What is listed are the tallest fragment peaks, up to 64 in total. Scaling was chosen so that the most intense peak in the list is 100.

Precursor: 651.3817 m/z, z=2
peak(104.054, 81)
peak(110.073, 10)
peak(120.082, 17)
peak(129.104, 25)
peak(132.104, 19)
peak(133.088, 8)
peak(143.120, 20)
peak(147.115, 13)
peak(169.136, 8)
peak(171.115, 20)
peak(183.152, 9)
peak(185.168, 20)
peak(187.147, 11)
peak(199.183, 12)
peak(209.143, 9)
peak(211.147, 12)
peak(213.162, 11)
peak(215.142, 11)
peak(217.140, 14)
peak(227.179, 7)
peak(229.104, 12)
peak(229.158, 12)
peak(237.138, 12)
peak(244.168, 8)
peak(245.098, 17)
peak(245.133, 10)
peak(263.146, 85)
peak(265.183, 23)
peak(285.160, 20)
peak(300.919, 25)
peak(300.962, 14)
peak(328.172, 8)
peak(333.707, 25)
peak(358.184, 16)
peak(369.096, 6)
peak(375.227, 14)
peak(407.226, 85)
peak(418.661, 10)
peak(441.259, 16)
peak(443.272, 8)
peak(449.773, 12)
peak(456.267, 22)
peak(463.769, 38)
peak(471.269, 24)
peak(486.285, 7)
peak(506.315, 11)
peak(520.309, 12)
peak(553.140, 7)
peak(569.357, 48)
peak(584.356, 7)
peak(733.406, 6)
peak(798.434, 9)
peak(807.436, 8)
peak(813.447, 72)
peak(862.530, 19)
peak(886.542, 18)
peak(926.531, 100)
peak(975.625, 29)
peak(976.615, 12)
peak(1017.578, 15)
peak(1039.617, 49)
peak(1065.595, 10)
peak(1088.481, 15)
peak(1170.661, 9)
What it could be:
- KPMVLPM(ox)LIMI [almost certain]
Modifications: oxidation on M7 | Calculated monoisotopic mass: 1300.7321 Da | Explained intensity: 64% | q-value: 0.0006 | Order not shown by the fragments: K1-V4
Assignments: [(132.104, "y_1"), (263.146, "y_2"), (733.406, "y_6"), (456.267, "b_4"), (569.357, "b_5"), (333.707, "b_6^2"), (813.447, "b_7"), (407.226, "b_7^2"), (926.531, "b_8"), (463.769, "b_8^2"), (1039.617, "b_9"), (520.309, "b_9^2"), (1170.661, "b_10"), (245.133, "y_2-H2O"), (862.530, "b_8-CH4SO"), (183.152, "int(LP-CO)"), (185.168, "int(VL-CO)"), (199.183, "int(LI-CO)"), (211.147, "int(LP)"), (213.162, "int(VL)"), (227.179, "int(LI)"), (229.104, "int(PM)"), (245.098, "int(PM(ox))"), (328.172, "int(PMV)"), (358.184, "int(LPM(ox))"), (441.259, "int(PMVL)"), (471.269, "int(LPM(ox)L)"), (104.054, "immonium M")]

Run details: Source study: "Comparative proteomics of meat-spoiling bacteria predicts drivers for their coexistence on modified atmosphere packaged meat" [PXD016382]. Recorded for this sample: material: bacterial cells; medium: meat simulation medium; time: exponential growth phase. The protease here was trypsin. Spectra from Q Exactive HF-X, fragmentation method HCD.